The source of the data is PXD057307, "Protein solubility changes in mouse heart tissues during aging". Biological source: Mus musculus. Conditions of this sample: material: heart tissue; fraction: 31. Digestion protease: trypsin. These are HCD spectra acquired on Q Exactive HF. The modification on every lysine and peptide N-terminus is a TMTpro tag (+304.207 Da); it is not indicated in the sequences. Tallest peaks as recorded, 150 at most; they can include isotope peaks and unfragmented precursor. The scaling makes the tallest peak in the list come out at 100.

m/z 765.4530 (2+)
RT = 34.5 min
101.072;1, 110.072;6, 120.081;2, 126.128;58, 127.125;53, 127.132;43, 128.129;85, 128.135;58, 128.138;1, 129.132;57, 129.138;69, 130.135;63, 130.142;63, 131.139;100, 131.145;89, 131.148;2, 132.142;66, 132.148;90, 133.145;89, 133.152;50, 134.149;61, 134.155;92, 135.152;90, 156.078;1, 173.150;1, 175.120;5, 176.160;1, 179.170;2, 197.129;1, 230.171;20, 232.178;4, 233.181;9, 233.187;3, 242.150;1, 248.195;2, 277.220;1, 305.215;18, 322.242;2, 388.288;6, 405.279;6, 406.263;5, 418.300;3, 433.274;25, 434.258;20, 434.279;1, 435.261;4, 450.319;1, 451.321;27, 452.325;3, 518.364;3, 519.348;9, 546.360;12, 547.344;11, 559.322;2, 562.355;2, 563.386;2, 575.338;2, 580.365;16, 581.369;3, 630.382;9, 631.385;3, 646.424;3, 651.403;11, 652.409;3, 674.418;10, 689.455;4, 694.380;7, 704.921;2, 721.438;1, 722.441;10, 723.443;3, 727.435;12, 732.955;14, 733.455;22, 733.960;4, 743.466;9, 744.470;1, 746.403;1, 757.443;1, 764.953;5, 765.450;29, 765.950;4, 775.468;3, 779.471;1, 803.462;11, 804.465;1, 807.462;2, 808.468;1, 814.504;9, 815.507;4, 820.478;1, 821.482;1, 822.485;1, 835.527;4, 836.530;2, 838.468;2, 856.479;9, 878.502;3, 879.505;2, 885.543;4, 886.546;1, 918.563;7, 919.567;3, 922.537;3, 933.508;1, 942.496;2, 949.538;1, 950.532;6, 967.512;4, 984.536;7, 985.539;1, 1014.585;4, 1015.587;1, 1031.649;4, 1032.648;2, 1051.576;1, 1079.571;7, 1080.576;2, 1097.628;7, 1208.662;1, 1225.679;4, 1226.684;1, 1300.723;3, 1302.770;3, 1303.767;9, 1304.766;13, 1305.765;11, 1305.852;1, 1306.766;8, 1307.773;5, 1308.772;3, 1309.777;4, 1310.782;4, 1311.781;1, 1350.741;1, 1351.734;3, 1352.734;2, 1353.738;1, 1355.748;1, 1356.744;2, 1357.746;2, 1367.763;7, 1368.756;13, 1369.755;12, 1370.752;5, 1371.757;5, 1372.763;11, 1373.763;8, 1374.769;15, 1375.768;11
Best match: QLQEFEK (90%)
Calculated monoisotopic mass: 1528.8746 Da
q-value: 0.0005
Protein match: Dual specificity protein phosphatase 22 (Dusp22, Q99N11)
Position in protein: 134-140
Protein's organism: Mus musculus
Identified fragments:
m/z 101.072: imm(Q)
m/z 120.081: imm(F)
m/z 126.128: reporter
m/z 127.125: reporter
m/z 127.132: reporter
m/z 128.129: reporter
m/z 128.135: reporter
m/z 128.138: reporter
m/z 129.132: reporter
m/z 129.138: reporter
m/z 130.135: reporter
m/z 130.142: reporter
m/z 131.139: reporter
m/z 131.145: reporter
m/z 131.148: reporter
m/z 132.142: reporter
m/z 132.148: reporter
m/z 133.145: reporter
m/z 133.152: reporter
m/z 134.149: reporter
m/z 134.155: reporter
m/z 135.152: reporter
m/z 305.215: cleaved tag
m/z 405.279: a1
m/z 433.274: b1
m/z 434.279: b1 iso1
m/z 451.321: y1
m/z 452.325: y1 iso1
m/z 518.364: a2
m/z 546.360: b2
m/z 562.355: y2-H2O
m/z 580.365: y2
m/z 581.369: y2 iso1
m/z 646.424: a3
m/z 674.418: b3
m/z 727.435: y3
m/z 765.450: prec++
m/z 765.950: prec++ iso1
m/z 775.468: a4
m/z 803.462: b4
m/z 804.465: b4 iso1
m/z 838.468: y4-H2O
m/z 856.479: y4
m/z 922.537: a5
m/z 933.508: b5-NH3
m/z 950.532: b5
m/z 967.512: y5-NH3
m/z 984.536: y5
m/z 985.539: y5 iso1
m/z 1051.576: a6
m/z 1079.571: b6
m/z 1080.576: b6 iso1
m/z 1097.628: y6